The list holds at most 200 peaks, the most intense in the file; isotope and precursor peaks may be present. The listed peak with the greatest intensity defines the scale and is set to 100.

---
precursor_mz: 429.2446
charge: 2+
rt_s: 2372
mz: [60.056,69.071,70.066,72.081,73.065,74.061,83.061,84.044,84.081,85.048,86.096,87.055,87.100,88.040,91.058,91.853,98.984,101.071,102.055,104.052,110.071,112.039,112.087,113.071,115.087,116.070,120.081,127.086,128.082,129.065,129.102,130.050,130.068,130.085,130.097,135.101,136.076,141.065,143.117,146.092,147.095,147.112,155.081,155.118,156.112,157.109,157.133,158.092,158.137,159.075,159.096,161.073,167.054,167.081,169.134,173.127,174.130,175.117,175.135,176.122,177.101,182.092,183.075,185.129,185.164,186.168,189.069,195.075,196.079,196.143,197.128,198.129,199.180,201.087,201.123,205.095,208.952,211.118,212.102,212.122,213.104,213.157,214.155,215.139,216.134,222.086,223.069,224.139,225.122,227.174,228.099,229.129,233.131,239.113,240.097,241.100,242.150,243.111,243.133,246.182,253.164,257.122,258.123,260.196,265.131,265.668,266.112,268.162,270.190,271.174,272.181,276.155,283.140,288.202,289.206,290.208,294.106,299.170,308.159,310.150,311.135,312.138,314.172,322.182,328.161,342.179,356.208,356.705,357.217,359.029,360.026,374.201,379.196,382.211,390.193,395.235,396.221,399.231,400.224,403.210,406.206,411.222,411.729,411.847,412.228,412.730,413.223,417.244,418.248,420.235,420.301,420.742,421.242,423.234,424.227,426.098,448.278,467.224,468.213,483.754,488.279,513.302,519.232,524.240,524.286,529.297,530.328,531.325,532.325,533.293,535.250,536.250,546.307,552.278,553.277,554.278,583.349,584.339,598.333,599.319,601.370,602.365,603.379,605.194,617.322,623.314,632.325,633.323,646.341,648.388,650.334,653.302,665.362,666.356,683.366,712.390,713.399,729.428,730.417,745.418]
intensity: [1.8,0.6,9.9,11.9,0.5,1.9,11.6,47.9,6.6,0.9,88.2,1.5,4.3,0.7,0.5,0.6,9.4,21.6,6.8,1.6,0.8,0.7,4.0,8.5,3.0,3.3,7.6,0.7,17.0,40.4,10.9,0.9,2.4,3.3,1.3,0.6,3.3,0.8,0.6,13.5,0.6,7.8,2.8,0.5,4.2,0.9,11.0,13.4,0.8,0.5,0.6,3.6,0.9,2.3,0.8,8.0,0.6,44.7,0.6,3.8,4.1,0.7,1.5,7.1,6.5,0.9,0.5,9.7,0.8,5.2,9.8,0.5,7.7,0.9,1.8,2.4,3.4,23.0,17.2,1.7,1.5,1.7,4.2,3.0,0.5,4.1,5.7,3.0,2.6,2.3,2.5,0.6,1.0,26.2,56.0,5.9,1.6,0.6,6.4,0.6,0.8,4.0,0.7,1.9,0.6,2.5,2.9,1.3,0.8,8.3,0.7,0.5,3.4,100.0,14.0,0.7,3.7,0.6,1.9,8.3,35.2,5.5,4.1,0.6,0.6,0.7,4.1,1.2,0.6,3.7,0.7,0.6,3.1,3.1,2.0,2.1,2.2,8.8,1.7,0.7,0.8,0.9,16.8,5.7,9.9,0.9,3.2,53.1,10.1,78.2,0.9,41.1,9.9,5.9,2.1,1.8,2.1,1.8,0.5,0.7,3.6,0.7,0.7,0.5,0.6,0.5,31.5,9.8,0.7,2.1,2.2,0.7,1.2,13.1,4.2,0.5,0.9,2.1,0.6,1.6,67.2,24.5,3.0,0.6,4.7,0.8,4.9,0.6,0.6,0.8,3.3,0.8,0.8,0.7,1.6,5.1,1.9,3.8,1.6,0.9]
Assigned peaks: 175.117 (y(1) +R), 288.202 (y(2) +L), 417.244 (y(3) +E), 530.328 (y(4) +L), 265.668 (y(4)(2+)), 601.370 (y(5) +A), 729.428 (y(6) +Q), 257.122 (b(2) +QQ), 328.161 (b(3) +A), 683.366 (b(6) +LEL), 157.109 (y(1)-18), 158.092 (y(1)-17), 270.190 (y(2)-18), 271.174 (y(2)-17), 399.231 (y(3)-18), 400.224 (y(3)-17), 513.302 (y(4)-17), 583.349 (y(5)-18), 584.339 (y(5)-17), 712.390 (y(6)-17), 356.208 (y(6)-18(2+)), 356.705 (y(6)-17(2+)), 239.113 (b(2)-18), 240.097 (b(2)-17), 310.150 (b(3)-18), 311.135 (b(3)-17), 423.234 (b(4)-18), 552.278 (b(5)-18), 665.362 (b(6)-18), 101.071 (a(1)), 229.129 (a(2)), 420.235 (precursor-18(2+)), 157.133 (int. AL-28), 185.129 (int. AL), 215.139 (int. LE-28), 225.122 (int. LE-18), 243.133 (int. LE), 314.172 (int. ALE), 84.044 (imm(E-18)), 86.096 (imm(L/I)), 102.055 (imm(E)), 112.087 (imm(R-17)), 85.048 (imm(E-18) M+1), 87.100 (imm(L/I) M+1), 158.137 (int. AL-28 M+1), 159.096 (y(1)-17 M+1), 176.122 (y(1) M+1), 241.100 (b(2)-17 M+1), 289.206 (y(2) M+1), 290.208 (y(2) M+2), 312.138 (b(3)-17 M+1), 418.248 (y(3) M+1), 553.277 (b(5)-18 M+1), 554.278 (b(5)-18 M+2), 713.399 (y(6)-17 M+1)
Best candidate: QQALELR [confident]
Modified residues: none
Error: -2.4 ppm
Explained intensity: 60%
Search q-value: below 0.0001
Precursor neutral mass: 856.475 Da

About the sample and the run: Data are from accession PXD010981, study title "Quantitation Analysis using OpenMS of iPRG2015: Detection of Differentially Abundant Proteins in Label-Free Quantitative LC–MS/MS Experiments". Sample: Saccharomyces cerevisiae. Benchmark study testing how statistical analysis affects the detection of differentially abundant proteins in label-free LC-MS/MS. Four samples with a constant yeast tryptic digest background were spiked with six proteins at different known amounts, and each sample was analysed in three acquisitions. This project holds the OpenMS analysis exported to mzTab. Experimental condition: strain: S288c (ATCC 204508); material: tryptic digest of whole cells with spiked-in protein digests; spike-in mixture: sample 1. enzyme=trypsin. Fragment spectra were generated by HCD and measured on Q Exactive.